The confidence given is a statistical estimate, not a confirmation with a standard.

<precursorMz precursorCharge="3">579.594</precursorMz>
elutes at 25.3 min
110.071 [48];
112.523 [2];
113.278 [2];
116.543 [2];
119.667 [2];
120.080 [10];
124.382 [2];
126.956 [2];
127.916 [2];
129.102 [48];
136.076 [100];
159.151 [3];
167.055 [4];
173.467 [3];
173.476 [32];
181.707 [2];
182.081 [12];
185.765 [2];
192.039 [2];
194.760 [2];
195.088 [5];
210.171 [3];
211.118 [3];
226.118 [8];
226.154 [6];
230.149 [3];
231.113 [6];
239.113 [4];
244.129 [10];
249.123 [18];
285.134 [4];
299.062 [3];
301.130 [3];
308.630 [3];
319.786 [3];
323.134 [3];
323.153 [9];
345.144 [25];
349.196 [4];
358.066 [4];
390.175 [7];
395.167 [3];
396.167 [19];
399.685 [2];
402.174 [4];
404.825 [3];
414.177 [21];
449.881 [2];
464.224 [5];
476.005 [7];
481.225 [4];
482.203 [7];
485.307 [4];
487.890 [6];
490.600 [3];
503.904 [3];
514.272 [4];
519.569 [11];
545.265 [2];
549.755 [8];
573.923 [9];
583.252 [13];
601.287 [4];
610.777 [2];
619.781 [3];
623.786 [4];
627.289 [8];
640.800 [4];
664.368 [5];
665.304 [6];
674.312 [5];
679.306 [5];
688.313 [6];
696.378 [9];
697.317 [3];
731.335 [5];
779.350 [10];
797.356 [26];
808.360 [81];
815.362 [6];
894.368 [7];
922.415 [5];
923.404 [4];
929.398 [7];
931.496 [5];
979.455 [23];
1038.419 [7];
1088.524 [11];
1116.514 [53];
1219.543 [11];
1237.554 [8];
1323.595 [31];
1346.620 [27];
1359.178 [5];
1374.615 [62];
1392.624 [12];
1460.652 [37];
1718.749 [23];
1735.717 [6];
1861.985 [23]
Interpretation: EFHGTKDNPQTHYY - 99%
PTMs: none
Formula: C78H105N21O25
Calculated mass: 1735.7590 Da
Matched intensity: 54%
Bond coverage: 8 of 13
Source protein: Serotransferrin (TF, Q29443)
Location: 101-114
Observed mass: 1735.760 Da
Stretches of unproven order: E1-F2, G4-D7, P9-Q10
Annotation: 110.071: imm. H, 120.080: imm. F, 136.076: imm. Y, 182.081: y1, 195.088: internal-HG, 211.118: internal-TH-CO, 226.118: internal-PQ, 230.149: internal-TK, 239.113: internal-TH, 244.129: internal-KD, 249.123: a2, 285.134: internal-FH, 301.130: internal-HY, 345.144: y2, 396.167: b3-H2O, 402.174: internal-THY, 414.177: b3, 464.224: internal-PQTH, 482.203: y3, 573.923: p-NH3^3+, 583.252: y4, 627.289: internal-PQTHY, 797.356: b7-H2O, 808.360: y6, 815.362: b7, 1237.554: b11-H2O, 1323.595: y11, 1374.615: b12-H2O, 1392.624: b12, 1460.652: y12

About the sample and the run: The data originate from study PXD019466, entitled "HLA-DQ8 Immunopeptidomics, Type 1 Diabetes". Species sampled: Homo sapiens. No protease step here; the peptides were measured undigested. The mass spectrometer was Orbitrap Fusion.